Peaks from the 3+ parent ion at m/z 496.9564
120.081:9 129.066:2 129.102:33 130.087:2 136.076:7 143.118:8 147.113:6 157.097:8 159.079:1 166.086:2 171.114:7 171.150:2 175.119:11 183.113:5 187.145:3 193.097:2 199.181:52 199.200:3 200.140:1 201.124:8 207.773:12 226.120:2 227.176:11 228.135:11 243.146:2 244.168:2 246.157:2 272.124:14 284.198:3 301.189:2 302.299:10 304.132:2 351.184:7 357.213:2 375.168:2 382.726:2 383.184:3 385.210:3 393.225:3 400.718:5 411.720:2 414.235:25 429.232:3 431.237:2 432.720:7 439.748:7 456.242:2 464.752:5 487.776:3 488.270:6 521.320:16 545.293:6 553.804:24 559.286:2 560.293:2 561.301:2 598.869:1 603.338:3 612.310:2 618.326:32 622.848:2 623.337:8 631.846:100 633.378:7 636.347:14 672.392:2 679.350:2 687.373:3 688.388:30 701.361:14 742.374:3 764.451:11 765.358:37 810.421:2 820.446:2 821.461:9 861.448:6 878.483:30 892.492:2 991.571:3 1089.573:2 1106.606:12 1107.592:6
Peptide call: IIGVDINKDKFAR
Confidence in the match: confident, 99%
Also possible: n/a
Elemental formula: C67H113N19O19
Theoretical neutral mass: 1487.8460 Da
Mass error: +0.9 ppm
Share of listed intensity explained: 63%
Bond coverage: 12 of 12
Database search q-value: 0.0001
Taxon: Homo sapiens
Observed mass: 1487.847 Da
Peaks accounted for: 120.081 is imm. F, 129.102 is internal GV-CO, 143.118 is internal IG-CO, 157.097 is internal GV, 171.114 is internal IG, 175.119 is y1, 199.181 is a2, 200.140 is internal IN-CO, 227.176 is b2, 228.135 is internal IN, 243.146 is internal NK, 246.157 is y2, 272.124 is internal GVD, 284.198 is b3, 382.726 is y6++, 385.210 is internal IGVD, 393.225 is y3, 431.237 is y7-NH3++, 439.748 is y7++, 487.776 is y8-NH3++, 521.320 is y4, 545.293 is y9-NH3++, 553.804 is y9++, 603.338 is y10++, 622.848 is y11-H2O++, 623.337 is y11-NH3++, 631.846 is y11++, 636.347 is y5, 688.388 is y12++, 764.451 is y6, 861.448 is y7-NH3, 878.483 is y7, 991.571 is y8, 1089.573 is y9-NH3, 1106.606 is y9

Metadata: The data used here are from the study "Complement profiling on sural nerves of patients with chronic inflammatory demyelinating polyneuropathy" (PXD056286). The origin of the sample is Homo sapiens. Conditions of this sample: material: sural nerve. Digestion was done with trypsin. Acquired on Q Exactive HF with HCD.